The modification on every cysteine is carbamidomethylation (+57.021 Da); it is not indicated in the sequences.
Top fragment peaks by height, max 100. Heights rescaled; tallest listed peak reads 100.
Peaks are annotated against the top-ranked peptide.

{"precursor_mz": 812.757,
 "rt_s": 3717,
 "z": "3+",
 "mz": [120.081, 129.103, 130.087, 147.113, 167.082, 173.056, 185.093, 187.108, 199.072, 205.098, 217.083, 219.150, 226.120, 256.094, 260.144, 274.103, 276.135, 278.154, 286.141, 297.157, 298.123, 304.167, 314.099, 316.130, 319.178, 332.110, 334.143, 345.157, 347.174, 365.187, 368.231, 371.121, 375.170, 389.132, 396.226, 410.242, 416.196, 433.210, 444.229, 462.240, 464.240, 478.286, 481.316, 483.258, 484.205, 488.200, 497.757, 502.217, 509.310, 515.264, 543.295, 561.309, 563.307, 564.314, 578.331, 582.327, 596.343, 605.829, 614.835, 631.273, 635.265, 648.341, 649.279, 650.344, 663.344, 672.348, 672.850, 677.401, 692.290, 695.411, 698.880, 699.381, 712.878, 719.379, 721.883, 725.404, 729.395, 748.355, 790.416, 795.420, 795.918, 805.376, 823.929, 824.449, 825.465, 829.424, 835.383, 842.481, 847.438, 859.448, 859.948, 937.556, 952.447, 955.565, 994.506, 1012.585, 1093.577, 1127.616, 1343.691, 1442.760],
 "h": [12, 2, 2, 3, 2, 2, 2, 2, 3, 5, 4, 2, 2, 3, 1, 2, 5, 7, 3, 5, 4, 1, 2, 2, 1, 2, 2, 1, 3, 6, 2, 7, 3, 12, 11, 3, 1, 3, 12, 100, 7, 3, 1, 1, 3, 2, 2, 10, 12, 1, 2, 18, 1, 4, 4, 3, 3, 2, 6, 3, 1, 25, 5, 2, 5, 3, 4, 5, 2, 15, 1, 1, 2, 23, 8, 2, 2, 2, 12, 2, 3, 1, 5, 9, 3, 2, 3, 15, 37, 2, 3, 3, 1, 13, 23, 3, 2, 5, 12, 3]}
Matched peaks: y(4) = 462.240; y(9) = 847.438; y(6) = 648.341; y(10) = 994.506; y(7) = 719.379; y(5) = 561.309; b(9) = 842.481; b(8) = 695.411; b(10) = 955.565; y(4)-18 = 444.229; imm. F = 120.081; y(8) = 790.416; b(14) = 1343.691; b(6) = 509.310; internal GDTD = 389.132; internal PAGAV = 396.226; y(2) = 278.154; y(3) = 365.187; internal FG = 205.098; b(8)-18 = 677.401; internal FGA = 276.135; internal PAGA = 297.157; b(12) = 1127.616; b(7)-18 = 578.331; internal DT = 217.083; internal FLGD = 433.210; y(3)-18 = 347.174; y(1) = 147.113; b(15) = 1442.760; b(5) = 410.242; internal LGD = 286.141; b(10)-18 = 937.556; b(11) = 1012.585; internal GDT-18 = 256.094; b(7) = 596.343; internal DT-18 = 199.072; y(5)-18 = 543.295; internal DTD-18 = 314.099; y(1)-18 = 129.103; internal PS = 185.093; y(1)-17 = 130.087; internal VS = 187.108; internal GD = 173.056; y(11) = 1093.577; internal GDT = 274.103; internal PAG = 226.120; internal DTD = 332.110; y(10)^2+ = 497.757; internal PS-18 = 167.082; y(9)-18 = 829.424; y(2)-18 = 260.144; a(6) = 481.316; internal VFG = 304.167; internal PAGAVS = 483.258
Best candidate: IPAGAVSVFLGDTDVFGAASVPSMK
ID confidence: highly likely, 95%
Modified residues: none
Elemental formula: C110H174N26O34S
Calculated monoisotopic mass: 2435.2406 Da
Backbone bonds with an ion: 19 of 24
Protein: WASH complex subunit 2A (WASHC2A, Q641Q2)
Location: 404-428
Precursor neutral mass: 2435.249 Da
Order not shown by the fragments: I1-A5, T13-D14

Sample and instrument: The analysed material came from Homo sapiens. The digestion used trypsin. Note that fragmentation was by HCD.